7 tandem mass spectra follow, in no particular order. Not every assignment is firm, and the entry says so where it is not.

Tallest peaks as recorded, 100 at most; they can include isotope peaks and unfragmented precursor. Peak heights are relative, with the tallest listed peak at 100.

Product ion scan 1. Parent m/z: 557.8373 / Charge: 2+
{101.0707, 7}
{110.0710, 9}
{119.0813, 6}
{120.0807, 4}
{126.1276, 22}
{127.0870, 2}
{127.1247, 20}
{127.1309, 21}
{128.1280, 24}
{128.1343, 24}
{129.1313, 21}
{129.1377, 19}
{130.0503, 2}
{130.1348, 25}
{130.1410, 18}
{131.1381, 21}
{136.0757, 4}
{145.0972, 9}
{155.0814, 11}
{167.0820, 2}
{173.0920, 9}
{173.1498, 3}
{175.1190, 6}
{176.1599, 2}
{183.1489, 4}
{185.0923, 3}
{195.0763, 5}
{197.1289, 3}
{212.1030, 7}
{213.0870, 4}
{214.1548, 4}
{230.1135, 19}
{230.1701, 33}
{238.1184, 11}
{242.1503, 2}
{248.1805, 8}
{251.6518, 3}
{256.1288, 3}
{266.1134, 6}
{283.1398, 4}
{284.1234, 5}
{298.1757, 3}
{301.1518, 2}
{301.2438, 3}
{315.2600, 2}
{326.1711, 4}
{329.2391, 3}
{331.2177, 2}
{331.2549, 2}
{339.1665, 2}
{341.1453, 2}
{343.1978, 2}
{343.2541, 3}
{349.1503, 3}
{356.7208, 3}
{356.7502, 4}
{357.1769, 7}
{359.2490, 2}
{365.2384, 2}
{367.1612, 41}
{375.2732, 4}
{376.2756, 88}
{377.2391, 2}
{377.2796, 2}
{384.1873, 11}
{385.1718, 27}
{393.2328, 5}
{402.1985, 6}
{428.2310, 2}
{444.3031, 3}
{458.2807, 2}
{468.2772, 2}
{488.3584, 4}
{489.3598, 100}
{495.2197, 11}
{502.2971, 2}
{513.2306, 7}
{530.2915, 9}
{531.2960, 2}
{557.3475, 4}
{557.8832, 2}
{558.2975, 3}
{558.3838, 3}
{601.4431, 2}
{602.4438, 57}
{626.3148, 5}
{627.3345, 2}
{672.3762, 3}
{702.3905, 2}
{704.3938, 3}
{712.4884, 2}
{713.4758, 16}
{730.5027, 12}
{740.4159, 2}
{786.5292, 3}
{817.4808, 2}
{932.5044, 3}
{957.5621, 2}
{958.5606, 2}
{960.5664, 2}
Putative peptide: no peptide assigned

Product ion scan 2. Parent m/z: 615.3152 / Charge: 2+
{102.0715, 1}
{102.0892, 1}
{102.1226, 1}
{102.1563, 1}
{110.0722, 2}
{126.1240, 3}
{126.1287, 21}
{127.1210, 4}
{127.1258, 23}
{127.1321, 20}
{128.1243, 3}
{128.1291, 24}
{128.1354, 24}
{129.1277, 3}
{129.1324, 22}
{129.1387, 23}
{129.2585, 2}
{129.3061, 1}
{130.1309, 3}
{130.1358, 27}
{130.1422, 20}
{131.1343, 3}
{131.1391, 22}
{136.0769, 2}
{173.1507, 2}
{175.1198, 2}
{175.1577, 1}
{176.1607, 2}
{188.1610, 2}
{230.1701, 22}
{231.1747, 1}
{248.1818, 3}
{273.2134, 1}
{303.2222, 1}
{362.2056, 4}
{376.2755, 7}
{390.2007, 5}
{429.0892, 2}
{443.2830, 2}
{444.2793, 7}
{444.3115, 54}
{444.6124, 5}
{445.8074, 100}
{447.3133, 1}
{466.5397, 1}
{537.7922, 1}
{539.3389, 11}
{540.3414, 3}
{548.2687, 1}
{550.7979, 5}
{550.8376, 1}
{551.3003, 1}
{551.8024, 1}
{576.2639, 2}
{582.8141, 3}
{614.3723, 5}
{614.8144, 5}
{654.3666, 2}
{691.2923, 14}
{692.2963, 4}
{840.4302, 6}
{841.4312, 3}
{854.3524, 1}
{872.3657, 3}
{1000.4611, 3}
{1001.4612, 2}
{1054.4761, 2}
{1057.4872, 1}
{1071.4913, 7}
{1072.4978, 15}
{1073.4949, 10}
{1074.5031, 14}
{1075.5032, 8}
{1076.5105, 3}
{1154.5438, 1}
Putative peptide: unassigned

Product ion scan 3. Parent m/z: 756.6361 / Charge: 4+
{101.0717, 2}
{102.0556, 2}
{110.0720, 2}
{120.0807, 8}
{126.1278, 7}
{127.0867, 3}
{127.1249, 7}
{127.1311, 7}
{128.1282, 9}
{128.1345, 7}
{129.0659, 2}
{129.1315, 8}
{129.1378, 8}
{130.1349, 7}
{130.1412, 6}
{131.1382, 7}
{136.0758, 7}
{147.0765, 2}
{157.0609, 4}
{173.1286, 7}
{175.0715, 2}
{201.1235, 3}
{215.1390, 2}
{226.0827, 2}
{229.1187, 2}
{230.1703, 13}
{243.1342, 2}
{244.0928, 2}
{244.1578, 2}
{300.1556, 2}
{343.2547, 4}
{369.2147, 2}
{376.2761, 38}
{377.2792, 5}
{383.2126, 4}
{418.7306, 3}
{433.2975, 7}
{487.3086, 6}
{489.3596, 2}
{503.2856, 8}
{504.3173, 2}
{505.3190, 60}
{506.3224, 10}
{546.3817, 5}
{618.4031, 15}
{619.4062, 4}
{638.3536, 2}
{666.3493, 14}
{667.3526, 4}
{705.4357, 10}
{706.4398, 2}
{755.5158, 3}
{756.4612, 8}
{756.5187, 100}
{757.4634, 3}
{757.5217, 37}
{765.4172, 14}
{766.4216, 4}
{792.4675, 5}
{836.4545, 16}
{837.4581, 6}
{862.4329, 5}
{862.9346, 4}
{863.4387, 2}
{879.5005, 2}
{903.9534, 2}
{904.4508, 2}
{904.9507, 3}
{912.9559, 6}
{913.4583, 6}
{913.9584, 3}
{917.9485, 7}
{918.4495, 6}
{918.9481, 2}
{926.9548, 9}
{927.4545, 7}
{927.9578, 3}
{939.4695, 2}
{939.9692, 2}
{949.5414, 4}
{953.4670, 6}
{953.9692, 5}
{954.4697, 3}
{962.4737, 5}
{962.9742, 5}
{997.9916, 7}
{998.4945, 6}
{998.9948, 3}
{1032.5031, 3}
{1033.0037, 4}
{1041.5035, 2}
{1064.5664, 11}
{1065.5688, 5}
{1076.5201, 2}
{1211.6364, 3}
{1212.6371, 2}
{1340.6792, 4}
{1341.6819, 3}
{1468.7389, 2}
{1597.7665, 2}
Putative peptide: unidentified

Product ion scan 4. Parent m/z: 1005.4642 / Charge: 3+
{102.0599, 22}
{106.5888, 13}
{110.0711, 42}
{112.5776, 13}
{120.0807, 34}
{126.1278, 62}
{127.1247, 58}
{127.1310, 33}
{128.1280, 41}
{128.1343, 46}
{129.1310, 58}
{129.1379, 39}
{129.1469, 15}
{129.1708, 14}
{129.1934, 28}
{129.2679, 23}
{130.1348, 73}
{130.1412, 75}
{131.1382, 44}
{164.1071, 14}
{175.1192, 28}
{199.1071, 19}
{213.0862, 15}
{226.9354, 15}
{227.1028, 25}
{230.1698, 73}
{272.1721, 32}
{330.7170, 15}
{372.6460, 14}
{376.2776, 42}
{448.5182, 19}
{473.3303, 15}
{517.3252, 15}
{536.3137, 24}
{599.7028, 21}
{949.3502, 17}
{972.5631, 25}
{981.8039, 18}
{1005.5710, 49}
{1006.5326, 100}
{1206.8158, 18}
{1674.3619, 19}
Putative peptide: unidentified

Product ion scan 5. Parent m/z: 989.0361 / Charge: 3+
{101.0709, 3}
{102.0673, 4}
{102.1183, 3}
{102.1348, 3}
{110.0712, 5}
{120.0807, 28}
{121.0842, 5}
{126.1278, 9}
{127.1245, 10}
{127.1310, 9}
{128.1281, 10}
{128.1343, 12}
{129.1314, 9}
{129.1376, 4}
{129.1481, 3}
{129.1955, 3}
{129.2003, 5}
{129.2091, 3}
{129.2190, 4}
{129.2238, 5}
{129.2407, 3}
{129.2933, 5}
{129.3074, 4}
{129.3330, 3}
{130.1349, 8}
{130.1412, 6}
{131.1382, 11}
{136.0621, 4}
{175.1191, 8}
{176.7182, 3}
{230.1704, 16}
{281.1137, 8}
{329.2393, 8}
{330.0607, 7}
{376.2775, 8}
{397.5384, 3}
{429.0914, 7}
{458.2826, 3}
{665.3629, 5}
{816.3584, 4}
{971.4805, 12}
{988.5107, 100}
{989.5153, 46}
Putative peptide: not identified

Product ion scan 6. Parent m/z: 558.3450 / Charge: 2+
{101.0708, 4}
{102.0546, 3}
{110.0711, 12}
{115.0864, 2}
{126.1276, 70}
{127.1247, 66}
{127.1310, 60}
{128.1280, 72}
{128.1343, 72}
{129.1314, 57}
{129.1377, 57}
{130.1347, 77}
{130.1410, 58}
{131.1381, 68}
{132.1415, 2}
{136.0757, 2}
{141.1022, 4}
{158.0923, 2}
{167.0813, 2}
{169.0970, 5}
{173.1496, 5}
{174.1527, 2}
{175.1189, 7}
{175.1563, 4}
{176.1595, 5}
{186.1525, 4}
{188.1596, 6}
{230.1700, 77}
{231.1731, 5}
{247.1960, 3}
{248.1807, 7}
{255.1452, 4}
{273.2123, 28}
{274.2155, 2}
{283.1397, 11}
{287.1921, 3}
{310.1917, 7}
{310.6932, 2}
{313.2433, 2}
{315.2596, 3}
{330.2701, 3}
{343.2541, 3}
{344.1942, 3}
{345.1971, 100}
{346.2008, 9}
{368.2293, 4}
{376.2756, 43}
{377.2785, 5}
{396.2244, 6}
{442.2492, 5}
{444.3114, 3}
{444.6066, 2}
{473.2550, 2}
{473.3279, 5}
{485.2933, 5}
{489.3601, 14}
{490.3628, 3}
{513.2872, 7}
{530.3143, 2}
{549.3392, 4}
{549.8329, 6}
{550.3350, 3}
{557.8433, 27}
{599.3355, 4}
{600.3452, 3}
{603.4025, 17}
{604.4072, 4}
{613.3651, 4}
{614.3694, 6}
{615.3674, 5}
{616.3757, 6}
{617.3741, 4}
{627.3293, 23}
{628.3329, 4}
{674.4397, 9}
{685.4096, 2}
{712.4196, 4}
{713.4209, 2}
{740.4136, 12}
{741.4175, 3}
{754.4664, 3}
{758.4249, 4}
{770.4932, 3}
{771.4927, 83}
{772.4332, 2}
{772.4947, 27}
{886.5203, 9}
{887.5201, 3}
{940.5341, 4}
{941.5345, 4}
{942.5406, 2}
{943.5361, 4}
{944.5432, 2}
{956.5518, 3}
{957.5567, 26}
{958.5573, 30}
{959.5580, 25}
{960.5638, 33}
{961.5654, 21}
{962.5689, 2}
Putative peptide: unknown

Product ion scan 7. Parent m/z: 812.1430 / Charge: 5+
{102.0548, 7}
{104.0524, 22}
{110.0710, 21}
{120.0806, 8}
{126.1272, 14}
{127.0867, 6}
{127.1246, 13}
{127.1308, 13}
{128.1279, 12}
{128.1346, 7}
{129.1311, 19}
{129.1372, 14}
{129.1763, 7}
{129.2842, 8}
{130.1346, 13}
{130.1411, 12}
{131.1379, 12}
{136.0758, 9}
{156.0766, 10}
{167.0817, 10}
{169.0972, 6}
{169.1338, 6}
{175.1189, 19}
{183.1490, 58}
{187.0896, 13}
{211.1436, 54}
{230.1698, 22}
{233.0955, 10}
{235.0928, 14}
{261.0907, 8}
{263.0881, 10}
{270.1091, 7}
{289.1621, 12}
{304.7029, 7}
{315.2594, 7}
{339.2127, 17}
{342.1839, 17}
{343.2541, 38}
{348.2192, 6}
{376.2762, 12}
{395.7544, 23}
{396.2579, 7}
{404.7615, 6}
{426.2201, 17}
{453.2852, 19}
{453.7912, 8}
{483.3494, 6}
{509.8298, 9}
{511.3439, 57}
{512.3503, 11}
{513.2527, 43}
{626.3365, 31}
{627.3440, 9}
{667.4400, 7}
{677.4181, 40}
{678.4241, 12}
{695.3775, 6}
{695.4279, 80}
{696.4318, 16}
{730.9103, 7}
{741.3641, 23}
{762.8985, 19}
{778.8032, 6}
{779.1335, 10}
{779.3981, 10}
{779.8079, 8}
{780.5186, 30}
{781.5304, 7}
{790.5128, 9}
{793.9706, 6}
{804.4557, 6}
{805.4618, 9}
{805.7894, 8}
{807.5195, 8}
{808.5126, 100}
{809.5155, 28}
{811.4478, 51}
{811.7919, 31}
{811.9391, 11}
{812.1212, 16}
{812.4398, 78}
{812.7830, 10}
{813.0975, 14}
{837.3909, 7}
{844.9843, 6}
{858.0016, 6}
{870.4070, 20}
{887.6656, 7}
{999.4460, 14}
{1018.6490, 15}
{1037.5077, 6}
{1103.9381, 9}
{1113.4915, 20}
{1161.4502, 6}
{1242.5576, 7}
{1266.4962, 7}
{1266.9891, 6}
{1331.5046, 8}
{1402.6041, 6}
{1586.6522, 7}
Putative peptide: no reliable match

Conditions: Source organism: Rattus norvegicus. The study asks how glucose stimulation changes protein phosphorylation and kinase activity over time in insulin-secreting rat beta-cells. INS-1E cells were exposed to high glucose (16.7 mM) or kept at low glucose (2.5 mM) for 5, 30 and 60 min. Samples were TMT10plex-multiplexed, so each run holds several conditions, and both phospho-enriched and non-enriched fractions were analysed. The sample was digested using trypsin. MS instrument: LTQ Orbitrap Elite.